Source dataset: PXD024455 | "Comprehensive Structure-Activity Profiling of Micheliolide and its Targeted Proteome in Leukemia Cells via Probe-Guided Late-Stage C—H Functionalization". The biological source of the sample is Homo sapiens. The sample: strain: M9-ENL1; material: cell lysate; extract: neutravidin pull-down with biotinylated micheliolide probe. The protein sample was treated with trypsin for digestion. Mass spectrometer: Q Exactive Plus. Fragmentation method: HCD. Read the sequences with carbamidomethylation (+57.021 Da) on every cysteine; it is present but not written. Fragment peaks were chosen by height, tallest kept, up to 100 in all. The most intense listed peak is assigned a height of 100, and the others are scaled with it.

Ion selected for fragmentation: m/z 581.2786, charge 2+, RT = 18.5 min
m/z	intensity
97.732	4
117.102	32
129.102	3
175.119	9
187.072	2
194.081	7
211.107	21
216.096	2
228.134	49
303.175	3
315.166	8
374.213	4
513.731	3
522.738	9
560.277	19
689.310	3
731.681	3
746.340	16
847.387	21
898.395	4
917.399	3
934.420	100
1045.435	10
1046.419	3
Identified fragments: y1 +R = 175.119 | y2 +Q = 303.175 | y3 +A = 374.213 | y5 +GE = 560.277 | y7 +GE = 746.340 | y8 +T = 847.387 | y9 +S = 934.420 | b2 +VQ = 228.134 | b3 +S = 315.166 | y9-NH3 = 917.399 | y10-H2O++ = 522.738 | b2-NH3 = 211.107 | int GE = 187.072 | int QS = 216.096
Ranked matches:
  VQSTGEGEAQR - 0.99
Chemical formula: C45H76N16O20 | Calculated mass: 1160.5422 Da | Error: +0.4 ppm | Intensity explained: 79% | Bonds covered: 7 of 10 | Taxon: Homo sapiens | Residues the ladder does not order: V1-Q2, G5-E6, G7-E8